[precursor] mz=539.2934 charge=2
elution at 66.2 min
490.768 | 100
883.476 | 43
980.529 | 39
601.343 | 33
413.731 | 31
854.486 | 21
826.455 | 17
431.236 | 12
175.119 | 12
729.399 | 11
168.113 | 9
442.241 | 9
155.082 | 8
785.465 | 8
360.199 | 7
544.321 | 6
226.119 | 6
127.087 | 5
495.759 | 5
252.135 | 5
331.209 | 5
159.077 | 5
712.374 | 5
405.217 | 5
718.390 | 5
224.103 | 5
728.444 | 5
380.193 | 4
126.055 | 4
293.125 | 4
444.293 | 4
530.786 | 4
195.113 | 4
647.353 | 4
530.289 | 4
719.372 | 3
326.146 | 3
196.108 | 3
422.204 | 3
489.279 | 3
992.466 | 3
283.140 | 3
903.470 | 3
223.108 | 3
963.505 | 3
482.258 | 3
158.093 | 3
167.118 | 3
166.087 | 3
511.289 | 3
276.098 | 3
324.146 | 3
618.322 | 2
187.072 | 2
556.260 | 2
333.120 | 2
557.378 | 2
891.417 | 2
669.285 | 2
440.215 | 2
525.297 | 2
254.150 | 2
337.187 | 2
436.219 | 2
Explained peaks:
* 127.087 = internal PG-CO
* 155.082 = internal PG
* 158.093 = y1-NH3
* 167.118 = a2
* 175.119 = y1
* 195.113 = b2
* 226.119 = internal PQ
* 252.135 = b3
* 283.140 = internal GPQ
* 360.199 = y3
* 380.193 = internal PGPQ
* 405.217 = y8-NH3 2+
* 413.731 = y8 2+
* 431.236 = y4
* 442.241 = y9 2+
* 482.258 = y10-NH3 2+
* 490.768 = y10 2+
* 530.289 = prec-H2O 2+
* 530.786 = prec-NH3 2+
* 544.321 = y5
* 601.343 = y6
* 647.353 = b7
* 712.374 = y7-NH3
* 718.390 = b8
* 729.399 = y7
* 826.455 = y8
* 883.476 = y9
* 903.470 = b10
* 963.505 = y10-NH3
* 980.529 = y10
Candidate sequences:
* PPGPQGLAGQR, probability 99%
Molecular formula: C46H76N16O14
Protein's organism: Homo sapiens
Neutral mass: 1076.572 Da

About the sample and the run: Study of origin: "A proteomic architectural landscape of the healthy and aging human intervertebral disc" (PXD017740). Organism: Homo sapiens. Sample details: material: intervertebral disc; extract: 4M guanidine hydrochloride extract, tryptic peptides; fraction: high pH reversed-phase fraction 2. The proteins were cleaved with trypsin. Instrument = Orbitrap Fusion Lumos; fragmentation = HCD.